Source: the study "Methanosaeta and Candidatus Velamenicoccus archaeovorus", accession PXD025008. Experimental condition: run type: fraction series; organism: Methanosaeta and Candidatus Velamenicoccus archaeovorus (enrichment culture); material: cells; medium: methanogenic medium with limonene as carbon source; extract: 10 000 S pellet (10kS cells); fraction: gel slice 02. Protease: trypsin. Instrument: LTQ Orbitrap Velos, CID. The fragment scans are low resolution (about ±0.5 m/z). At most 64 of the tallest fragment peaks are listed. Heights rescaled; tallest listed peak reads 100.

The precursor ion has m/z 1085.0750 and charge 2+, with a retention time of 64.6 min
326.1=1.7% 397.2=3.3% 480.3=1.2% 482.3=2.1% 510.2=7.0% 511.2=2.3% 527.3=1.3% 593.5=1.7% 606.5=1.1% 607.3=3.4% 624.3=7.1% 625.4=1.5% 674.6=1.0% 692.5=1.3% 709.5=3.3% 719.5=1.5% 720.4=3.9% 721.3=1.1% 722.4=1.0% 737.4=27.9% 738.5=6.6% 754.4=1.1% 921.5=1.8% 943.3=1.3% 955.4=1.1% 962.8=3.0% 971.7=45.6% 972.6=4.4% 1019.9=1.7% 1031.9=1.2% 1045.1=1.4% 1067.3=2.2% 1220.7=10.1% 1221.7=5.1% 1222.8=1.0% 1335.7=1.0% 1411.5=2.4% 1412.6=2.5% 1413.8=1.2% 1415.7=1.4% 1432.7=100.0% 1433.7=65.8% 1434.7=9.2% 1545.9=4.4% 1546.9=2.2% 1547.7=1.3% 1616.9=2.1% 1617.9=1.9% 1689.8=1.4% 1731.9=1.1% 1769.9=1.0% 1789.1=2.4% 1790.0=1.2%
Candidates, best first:
#1 NIPLDAIPDPSDTQVIVYAK, 99%
Mods: none
Monoisotopic mass: 2168.1365 Da
Precursor error: -0.5 ppm
Share of listed intensity explained: 82%
Bonds covered: 8 of 19
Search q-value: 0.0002
Measured neutral mass: 2168.135 Da
Residues the ladder does not order: N1-I2, P3-D5, P8-D9, P10-Q14, V15-I16, Y18-K20
Annotated peaks: 480.3 y4, 607.3 b6-NH3, 624.3 b6, 625.4 b6 13C, 692.5 y6, 709.5 a7, 720.4 b7-NH3, 721.3 b7-NH3 13C, 737.4 b7, 738.5 b7 13C, 971.7 y18(2+), 1220.7 y11, 1221.7 y11 13C, 1432.7 y13, 1433.7 y13 13C, 1545.9 y14, 1546.9 y14 13C, 1616.9 y15, 1617.9 y15 13C, 1689.8 b16, 1789.1 b17, 1790.0 b17 13C